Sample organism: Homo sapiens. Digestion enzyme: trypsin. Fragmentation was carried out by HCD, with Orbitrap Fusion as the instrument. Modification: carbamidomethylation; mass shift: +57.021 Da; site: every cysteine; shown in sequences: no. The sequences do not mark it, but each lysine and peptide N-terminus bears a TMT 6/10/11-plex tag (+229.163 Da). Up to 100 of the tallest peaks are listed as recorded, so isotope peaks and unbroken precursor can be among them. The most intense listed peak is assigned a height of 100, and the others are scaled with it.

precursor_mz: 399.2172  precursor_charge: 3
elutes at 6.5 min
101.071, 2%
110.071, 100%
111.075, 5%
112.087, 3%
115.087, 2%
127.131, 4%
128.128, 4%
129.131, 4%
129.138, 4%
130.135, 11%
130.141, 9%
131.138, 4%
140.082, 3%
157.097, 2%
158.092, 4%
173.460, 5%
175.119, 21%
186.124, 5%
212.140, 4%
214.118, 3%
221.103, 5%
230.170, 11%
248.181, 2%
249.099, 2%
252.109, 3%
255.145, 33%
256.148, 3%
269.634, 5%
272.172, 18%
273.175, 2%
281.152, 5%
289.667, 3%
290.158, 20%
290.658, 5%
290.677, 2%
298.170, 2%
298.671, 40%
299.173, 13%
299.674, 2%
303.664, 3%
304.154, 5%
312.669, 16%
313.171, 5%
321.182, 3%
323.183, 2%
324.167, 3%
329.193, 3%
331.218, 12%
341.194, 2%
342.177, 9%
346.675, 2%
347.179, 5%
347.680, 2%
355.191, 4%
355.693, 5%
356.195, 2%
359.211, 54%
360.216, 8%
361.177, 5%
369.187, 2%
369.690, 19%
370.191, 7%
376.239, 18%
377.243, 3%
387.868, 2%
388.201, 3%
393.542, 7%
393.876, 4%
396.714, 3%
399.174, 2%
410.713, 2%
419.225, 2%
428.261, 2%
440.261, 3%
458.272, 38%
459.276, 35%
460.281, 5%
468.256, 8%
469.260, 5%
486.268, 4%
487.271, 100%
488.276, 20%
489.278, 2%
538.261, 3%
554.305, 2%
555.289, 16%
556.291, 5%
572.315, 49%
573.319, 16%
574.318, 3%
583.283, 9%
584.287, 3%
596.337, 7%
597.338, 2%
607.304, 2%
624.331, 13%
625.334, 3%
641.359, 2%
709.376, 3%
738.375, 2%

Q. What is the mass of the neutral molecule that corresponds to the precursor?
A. With 1.00728 as the proton mass, (m/z − 1.00728) × 3 = 1194.630 Da.

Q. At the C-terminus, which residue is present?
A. Residue: arginine (R).

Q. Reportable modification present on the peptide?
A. No, nothing to report.

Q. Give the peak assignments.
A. 175.119 y1 +R, 272.172 y2 +P, 458.272 y4 +VS, 572.315 y5 +N, 709.376 y6 +H, 355.191 y6++, 359.211 b1 +E, 487.271 b2 +Q, 624.331 b3 +H, 312.669 b3++, 738.375 b4 +N, 369.690 b4++, 419.225 b5++ +V, 158.092 y1-NH3, 255.145 y2-NH3, 341.194 y3-H2O, 342.177 y3-NH3, 440.261 y4-H2O, 554.305 y5-H2O, 555.289 y5-NH3, 346.675 y6-NH3++, 607.304 b3-NH3, 303.664 b3-H2O++, 304.154 b3-NH3++, 361.177 b4-NH3++, 410.713 b5-NH3++, 331.218 a1, 596.337 a3, 393.542 precursor-NH3+++, 186.124 int NV-CO, 214.118 int NV, 252.109 int HN, 101.071 immonium Q, 110.071 immonium H, 112.087 immonium R-NH3, 230.170 whole tag, 127.131 tag reporter, 128.128 tag reporter, 129.131 tag reporter, 129.138 tag reporter, 130.135 tag reporter, 130.141 tag reporter, 131.138 tag reporter, 111.075 immonium H isotope, 256.148 y2-NH3 isotope, 273.175 y2 isotope, 313.171 b3++ isotope, 360.216 b1 isotope, 370.191 b4++ isotope, 393.876 precursor-NH3+++ isotope, 488.276 b2 isotope, 489.278 b2 2nd isotope, 556.291 y5-NH3 isotope, 573.319 y5 isotope, 574.318 y5 2nd isotope, 597.338 a3 isotope, 625.334 b3 isotope

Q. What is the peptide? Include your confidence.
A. EQHNVSPR [0.99]

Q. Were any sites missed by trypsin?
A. Missed cleavages: none.

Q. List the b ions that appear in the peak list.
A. b1, b2, b3, b4 and b5.